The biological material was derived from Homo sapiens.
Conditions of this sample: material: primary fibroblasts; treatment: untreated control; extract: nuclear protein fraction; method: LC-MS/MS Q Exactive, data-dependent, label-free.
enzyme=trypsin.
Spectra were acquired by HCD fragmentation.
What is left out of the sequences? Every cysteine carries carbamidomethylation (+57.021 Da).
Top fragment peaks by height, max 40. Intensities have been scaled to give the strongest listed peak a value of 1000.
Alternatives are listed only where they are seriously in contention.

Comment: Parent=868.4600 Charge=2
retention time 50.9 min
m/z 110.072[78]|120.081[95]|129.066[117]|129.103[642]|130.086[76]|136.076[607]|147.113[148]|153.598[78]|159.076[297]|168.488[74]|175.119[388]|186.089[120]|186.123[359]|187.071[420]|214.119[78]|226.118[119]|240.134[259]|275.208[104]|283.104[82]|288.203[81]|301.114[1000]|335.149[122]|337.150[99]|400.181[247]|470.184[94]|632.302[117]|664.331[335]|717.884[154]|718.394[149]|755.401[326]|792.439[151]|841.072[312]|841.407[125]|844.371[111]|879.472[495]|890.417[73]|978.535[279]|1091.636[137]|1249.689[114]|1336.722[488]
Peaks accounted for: {"y1 +K": 147.113, "y2 +K": 275.208, "y7": 792.439, "y8 +S": 879.472, "y9 +V": 978.535, "y10 +L": 1091.636, "y12 +GT": 1249.689, "y13 +S": 1336.722, "y14++ +V": 718.394, "b2 +DA": 187.071, "b3 +N": 301.114, "b4 +V": 400.181, "y1-H2O": 129.103, "y1-NH3": 130.086, "b3-H2O": 283.104, "b5-NH3": 470.184, "a2": 159.076, "internal NV-CO": 186.123, "internal NV": 214.119}
Candidate: DANVSGTLVSSSTLEKK, secure, 99%
Elemental formula: C72H126N20O29 | Calculated mass: 1734.9000 Da | Intensity explained: 59% | Source protein: PRKC apoptosis WT1 regulator protein (PAWR, Q96IZ0) | Residues: 255-271 | Species: Homo sapiens